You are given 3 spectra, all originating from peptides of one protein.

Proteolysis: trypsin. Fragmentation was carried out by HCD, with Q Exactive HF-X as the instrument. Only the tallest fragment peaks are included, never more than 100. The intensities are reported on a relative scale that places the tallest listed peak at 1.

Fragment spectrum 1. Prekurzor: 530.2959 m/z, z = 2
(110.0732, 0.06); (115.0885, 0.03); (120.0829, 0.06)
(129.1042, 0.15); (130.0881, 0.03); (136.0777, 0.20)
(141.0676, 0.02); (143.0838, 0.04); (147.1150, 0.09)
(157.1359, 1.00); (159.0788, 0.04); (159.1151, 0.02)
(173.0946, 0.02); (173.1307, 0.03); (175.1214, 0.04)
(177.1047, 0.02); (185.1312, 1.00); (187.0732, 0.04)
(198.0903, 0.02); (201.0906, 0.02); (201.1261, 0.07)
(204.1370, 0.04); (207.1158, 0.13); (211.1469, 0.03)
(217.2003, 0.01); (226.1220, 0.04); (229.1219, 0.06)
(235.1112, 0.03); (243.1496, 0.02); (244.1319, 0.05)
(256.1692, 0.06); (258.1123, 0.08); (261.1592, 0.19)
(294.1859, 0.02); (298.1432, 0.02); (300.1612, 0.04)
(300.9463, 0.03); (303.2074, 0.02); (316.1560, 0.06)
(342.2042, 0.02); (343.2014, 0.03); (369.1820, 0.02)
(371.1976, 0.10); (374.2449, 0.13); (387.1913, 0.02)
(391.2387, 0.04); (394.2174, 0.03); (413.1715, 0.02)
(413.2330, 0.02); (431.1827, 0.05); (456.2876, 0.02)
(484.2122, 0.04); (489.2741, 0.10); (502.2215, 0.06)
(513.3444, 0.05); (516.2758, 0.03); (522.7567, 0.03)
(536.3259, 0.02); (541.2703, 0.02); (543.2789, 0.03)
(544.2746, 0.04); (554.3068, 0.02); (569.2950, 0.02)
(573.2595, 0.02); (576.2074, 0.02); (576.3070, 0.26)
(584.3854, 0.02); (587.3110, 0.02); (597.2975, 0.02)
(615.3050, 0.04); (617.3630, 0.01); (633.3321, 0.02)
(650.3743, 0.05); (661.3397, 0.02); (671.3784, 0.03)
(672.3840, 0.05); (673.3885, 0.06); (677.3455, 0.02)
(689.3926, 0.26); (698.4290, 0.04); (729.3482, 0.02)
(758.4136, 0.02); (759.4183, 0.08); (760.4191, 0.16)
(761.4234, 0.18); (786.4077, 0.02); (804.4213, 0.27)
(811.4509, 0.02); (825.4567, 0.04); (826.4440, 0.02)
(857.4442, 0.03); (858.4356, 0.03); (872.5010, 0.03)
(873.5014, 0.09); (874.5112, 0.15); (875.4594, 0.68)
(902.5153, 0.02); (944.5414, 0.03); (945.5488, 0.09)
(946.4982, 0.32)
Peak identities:
mz,ion
147.12,y(1)
261.16,y(2)
374.24,y(3)
489.27,y(4)
576.31,y(5)
689.39,y(6)
804.42,y(7)
875.46,y(8)
946.50,y(9)
185.13,b(2)
256.17,b(3)
371.20,b(4)
129.10,y(1)-H2O
130.09,y(1)-NH3
243.15,y(2)-H2O
244.13,y(2)-NH3
671.38,y(6)-H2O
786.41,y(7)-H2O
857.44,y(8)-H2O
858.44,y(8)-NH3
157.14,a(2)
343.20,a(4)
115.09,internal-AA-CO
143.08,internal-AA
173.13,internal-LS-CO
187.07,internal-AD
201.13,internal-LS
229.12,internal-DL
258.11,internal-AAD
298.14,internal-DLS-H2O
300.16,internal-ADL
316.16,internal-DLS
387.19,internal-ADLS
431.18,internal-DLSD
Peptide: LAADLSDLNK, 99%
Probable co-eluting peptide: ASGFNAPIVGK [z=2] - b(2) 159.08, y(2) 204.14, y(3) 303.21, y(5) 513.34, y(6) 584.39, y(7) 698.43

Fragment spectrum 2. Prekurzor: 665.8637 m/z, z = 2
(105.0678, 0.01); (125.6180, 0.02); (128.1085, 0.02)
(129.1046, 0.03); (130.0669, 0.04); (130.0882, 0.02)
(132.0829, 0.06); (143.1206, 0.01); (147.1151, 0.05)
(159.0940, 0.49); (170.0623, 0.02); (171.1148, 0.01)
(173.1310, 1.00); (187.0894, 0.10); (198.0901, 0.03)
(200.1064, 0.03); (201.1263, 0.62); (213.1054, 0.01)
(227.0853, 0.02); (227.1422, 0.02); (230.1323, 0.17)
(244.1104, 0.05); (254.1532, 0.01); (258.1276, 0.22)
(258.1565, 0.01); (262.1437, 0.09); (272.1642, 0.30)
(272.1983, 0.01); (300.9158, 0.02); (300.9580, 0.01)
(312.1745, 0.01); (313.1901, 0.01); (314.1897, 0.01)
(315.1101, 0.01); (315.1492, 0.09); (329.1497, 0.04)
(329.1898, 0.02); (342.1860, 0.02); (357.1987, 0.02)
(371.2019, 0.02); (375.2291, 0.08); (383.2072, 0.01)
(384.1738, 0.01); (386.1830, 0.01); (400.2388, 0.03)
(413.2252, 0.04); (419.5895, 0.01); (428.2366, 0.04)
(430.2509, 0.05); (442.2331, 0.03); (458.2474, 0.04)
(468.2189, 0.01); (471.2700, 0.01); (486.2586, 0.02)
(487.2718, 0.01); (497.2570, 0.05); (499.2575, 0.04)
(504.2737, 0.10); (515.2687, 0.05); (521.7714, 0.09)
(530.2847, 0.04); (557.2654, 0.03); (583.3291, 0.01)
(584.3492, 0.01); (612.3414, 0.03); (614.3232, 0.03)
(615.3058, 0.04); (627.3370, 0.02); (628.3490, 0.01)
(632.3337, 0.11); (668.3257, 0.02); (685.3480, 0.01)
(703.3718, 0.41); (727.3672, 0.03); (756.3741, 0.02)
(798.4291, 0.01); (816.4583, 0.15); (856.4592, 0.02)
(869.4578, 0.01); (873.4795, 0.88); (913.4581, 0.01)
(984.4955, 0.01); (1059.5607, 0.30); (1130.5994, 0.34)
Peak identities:
mz,ion
147.12,y(1)
262.14,y(2)
375.23,y(3)
504.27,y(4)
632.33,y(5)
703.37,y(6)
816.46,y(7)
873.48,y(8)
1059.56,y(9)
530.28,y(9)++
1130.60,y(10)
201.13,b(2)
272.16,b(3)
458.25,b(4)
515.27,b(5)
628.35,b(6)
129.10,y(1)-H2O
130.09,y(1)-NH3
486.26,y(4)-H2O
614.32,y(5)-H2O
615.31,y(5)-NH3
856.46,y(8)-NH3
428.24,y(8)-H2O++
521.77,y(9)-NH3++
254.15,b(3)-H2O
497.26,b(5)-H2O
173.13,a(2)
430.25,a(4)
487.27,a(5)
143.12,internal-GI-CO
171.11,internal-GI
200.11,internal-AQ
230.13,internal-AW-CO
244.11,internal-WG
258.13,internal-AW
313.19,internal-IAQ
315.15,internal-AWG
329.15,internal-AQE
357.20,internal-WGI
442.23,internal-IAQE
159.09,imm W
Peptide: SIAWGIAQELDK, 99%

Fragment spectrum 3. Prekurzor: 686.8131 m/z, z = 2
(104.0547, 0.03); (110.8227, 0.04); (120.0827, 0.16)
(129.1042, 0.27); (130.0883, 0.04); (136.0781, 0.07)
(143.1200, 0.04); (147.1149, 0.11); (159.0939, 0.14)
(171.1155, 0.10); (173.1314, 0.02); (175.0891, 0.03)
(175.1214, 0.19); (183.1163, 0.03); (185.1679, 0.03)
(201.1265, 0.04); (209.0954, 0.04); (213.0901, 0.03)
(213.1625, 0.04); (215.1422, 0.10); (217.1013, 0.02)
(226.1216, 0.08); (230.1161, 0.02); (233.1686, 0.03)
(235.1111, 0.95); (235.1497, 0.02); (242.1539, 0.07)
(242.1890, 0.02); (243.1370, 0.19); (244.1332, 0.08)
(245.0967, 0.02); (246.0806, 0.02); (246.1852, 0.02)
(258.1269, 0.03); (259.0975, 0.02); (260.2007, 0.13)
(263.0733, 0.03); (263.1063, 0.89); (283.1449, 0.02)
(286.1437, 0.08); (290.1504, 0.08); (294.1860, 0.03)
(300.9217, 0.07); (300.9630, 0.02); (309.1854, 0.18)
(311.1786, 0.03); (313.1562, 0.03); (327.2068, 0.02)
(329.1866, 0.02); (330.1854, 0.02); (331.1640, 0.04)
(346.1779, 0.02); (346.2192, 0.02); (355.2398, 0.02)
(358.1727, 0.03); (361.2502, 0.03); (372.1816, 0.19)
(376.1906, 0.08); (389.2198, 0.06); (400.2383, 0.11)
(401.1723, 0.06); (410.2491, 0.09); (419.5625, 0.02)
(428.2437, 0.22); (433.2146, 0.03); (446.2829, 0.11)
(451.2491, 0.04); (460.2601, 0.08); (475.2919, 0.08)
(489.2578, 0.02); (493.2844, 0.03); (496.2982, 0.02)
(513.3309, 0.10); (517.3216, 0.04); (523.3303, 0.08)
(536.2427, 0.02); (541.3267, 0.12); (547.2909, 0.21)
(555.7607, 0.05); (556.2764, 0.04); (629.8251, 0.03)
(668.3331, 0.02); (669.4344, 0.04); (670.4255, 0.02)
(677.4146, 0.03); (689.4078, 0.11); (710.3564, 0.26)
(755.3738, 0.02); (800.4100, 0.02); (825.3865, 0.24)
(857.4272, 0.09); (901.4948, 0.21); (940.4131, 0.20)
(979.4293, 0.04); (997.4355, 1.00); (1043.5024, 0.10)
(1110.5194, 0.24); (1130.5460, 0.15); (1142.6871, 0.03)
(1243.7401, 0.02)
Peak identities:
mz,ion
175.12,y(1)
290.15,y(2)
389.22,y(3)
460.26,y(4)
547.29,y(5)
710.36,y(6)
825.39,y(7)
940.41,y(8)
997.44,y(9)
1110.52,y(10)
555.76,y(10)++
263.11,b(2)
376.19,b(3)
433.21,b(4)
979.43,y(9)-H2O
245.10,b(2)-H2O
235.11,a(2)
143.12,internal-LG-CO
171.12,internal-LG
286.14,internal-LGD
401.17,internal-LGDD
120.08,imm F
136.08,imm Y
Peptide: DFLGDDYSAVDR, 99%
Probable co-eluting peptide: IEEVPDPVFAQK [z=2] - y(1) 147.11, b(2) 243.14, b(3) 372.18, y(4) 493.28, y(6) 689.41, y(8) 901.49

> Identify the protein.
Enoyl-[acyl-carrier-protein] reductase [NADH] (fabI, A0A1D2KV25, Brochothrix thermosphacta).

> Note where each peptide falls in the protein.
SIAWGIAQELDK (20-31), LAADLSDLNK (52-61), DFLGDDYSAVDR (103-114).

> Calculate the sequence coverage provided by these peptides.
They cover 13% of the protein, 34 of its 262 residues.